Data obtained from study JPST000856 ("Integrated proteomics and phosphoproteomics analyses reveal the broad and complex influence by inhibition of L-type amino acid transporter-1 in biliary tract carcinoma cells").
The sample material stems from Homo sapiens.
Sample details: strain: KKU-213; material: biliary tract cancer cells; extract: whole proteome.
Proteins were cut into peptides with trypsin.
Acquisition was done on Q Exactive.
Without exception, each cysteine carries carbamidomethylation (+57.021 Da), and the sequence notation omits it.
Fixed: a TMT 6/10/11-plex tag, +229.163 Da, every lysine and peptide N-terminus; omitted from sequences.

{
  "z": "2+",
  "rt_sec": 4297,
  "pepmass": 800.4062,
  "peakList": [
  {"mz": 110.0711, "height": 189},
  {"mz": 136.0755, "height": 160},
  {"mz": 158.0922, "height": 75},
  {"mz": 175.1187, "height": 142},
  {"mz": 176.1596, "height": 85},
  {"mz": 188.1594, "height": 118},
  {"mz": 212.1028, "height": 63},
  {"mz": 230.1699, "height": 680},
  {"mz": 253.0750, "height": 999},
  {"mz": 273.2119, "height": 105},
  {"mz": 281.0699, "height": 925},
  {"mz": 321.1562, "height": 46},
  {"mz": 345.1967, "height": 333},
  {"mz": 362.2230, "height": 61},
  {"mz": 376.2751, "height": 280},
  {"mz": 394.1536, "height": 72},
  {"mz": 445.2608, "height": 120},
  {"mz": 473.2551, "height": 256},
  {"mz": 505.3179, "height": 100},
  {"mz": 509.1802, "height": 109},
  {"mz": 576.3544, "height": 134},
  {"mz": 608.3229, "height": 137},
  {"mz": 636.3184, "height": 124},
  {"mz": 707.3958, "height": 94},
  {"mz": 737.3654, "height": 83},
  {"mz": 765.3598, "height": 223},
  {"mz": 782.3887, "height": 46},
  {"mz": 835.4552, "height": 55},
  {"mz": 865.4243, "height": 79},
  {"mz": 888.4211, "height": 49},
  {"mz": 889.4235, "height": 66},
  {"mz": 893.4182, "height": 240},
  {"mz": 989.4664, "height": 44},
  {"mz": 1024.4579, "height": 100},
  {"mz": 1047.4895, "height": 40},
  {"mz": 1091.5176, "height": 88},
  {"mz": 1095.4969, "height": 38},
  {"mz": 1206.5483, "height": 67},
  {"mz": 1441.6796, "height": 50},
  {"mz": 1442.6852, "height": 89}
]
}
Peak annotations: y1 = 376.2751, y2 = 505.3179, y3 = 576.3544, y4 = 707.3958, y5 = 835.4552, b1 = 345.1967, b2 = 473.2551, b3 = 636.3184, b4 = 765.3598, b5 = 893.4182, b6 = 1024.4579, b7 = 1095.4969, a2 = 445.2608, a3 = 608.3229, a4 = 737.3654, a5 = 865.4243, immonium Y = 136.0755, cleaved tag = 230.1699
Possible identities: {"DQYEQMAEK": "very high, 99%"}
Neutral mass: 1598.798 Da
Residues whose order the peaks leave open: none